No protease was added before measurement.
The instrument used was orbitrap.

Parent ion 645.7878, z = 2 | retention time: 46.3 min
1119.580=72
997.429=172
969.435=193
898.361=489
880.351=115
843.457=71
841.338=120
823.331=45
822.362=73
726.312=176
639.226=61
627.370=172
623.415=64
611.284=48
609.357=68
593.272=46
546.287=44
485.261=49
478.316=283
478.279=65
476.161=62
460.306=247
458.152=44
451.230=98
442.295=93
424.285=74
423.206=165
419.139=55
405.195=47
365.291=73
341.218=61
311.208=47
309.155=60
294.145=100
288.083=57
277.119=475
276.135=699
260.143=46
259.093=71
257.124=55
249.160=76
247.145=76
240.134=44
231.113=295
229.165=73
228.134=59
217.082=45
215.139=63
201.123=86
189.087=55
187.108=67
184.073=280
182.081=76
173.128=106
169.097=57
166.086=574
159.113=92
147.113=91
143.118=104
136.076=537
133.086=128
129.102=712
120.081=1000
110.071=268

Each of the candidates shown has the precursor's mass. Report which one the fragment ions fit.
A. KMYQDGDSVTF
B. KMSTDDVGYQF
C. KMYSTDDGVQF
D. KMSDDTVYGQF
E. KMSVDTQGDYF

The peptide is KMYSTDDGVQF (C).

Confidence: 99%
Fragment annotation: 166.086 = y1; 294.145 = y2; 260.143 = b2; 423.206 = b3; 611.284 = b5; 726.312 = b6; 841.338 = b7; 898.361 = b8; 997.429 = b9; 276.135 = y2-H2O; 277.119 = y2-NH3; 405.195 = b3-H2O; 593.272 = b5-H2O; 823.331 = b7-H2O; 880.351 = b8-H2O; 969.435 = a9; 189.087 = internal ST; 217.082 = internal TD; 228.134 = internal VQ; 288.083 = internal DDG; 419.139 = internal STDD; 120.081 = Imm-F; 136.076 = Imm-Y